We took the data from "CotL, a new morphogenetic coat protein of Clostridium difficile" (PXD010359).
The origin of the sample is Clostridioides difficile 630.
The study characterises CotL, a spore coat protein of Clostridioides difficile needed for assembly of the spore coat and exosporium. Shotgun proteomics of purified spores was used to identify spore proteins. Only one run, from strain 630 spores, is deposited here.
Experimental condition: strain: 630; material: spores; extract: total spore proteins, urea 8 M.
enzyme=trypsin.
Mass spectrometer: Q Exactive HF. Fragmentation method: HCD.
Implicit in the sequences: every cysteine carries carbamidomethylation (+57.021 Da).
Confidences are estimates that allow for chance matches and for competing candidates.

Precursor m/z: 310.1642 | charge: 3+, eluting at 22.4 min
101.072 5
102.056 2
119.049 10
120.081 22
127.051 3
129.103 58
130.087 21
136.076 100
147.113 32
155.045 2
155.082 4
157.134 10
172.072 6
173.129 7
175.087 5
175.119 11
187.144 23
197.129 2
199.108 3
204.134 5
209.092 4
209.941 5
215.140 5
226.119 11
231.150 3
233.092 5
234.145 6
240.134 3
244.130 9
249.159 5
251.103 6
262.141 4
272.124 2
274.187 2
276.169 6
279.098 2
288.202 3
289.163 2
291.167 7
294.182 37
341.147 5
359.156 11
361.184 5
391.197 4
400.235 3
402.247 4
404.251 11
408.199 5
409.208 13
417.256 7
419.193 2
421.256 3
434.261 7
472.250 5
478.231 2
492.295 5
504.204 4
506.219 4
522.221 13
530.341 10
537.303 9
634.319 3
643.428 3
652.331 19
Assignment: LYDKDFK (prob. 0.99)
Chemical formula: C44H65N9O13
Calculated mass: 927.4702 Da
Mass error: +0.6 ppm
Matched intensity: 61%
Cleavages seen: 6 of 6
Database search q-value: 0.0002
Source protein: Cobalt-precorrin-4 C(11)-methyltransferase (Cobalt-precorrin-3 methylase) (cbiF, Q180S3)
Position in protein: 239-245
Organism: Clostridioides difficile
Observed mass: 927.471 Da
Labelled peaks: 136.076 = imm. Y | 129.103 = y1-18 | 294.182 = y2 | 147.113 = y1 | 120.081 = imm. F | 130.087 = y1-17 | 652.331 = y5 | 522.221 = int. YDKD | 409.208 = y3 | 359.156 = int. DKD | 244.130 = int. DK | 537.303 = y4 | 276.169 = y2-18 | 251.103 = int. YD-28 | 249.159 = a2 | 408.199 = y6^2 | 391.197 = y3-18 | 634.319 = y5-18 | 279.098 = int. YD